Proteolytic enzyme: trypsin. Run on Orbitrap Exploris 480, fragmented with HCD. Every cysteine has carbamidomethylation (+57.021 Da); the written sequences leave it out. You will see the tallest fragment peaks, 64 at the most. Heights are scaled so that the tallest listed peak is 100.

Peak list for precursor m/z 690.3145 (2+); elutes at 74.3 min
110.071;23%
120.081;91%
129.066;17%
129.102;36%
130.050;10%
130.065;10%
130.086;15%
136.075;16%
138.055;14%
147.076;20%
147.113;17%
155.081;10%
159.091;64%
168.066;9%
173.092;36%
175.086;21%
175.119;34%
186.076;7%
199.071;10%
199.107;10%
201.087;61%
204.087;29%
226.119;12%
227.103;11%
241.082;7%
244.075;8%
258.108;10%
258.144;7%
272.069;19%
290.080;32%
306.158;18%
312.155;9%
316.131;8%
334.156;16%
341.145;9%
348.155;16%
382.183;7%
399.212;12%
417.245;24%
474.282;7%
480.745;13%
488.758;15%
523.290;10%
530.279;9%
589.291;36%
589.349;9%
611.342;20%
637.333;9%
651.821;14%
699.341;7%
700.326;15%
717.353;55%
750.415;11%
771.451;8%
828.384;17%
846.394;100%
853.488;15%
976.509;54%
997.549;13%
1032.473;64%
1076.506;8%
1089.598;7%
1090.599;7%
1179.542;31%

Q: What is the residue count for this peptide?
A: A total of 11 residues.

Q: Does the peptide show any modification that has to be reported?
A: No, none to report.

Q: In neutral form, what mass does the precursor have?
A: Take the m/z, subtract 1.00728, multiply what remains by 2, and you get 1378.614 Da.

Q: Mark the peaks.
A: {"y1": 175.119, "y3": 417.245, "y5": 589.291, "y6": 717.353, "y7": 846.394, "y8": 1032.473, "y9": 1179.542, "b2": 201.087, "b3": 348.155, "y6-H2O": 699.341, "y6-NH3": 700.326, "y7-H2O": 828.384, "a2": 173.092, "internal EQ": 258.108, "internal FW-CO": 306.158, "internal WE": 316.131, "internal FW": 334.156, "Imm-F": 120.081, "Imm-W": 159.091}

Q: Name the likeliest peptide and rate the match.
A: AEFWEQGDLER
Match confidence: firm

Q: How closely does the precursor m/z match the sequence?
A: Theory gives m/z 690.3149; the error is then -0.6 ppm.

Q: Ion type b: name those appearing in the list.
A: b2 and b3.

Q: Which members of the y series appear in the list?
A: y1, y3, y5, y6, y7, y8 and y9.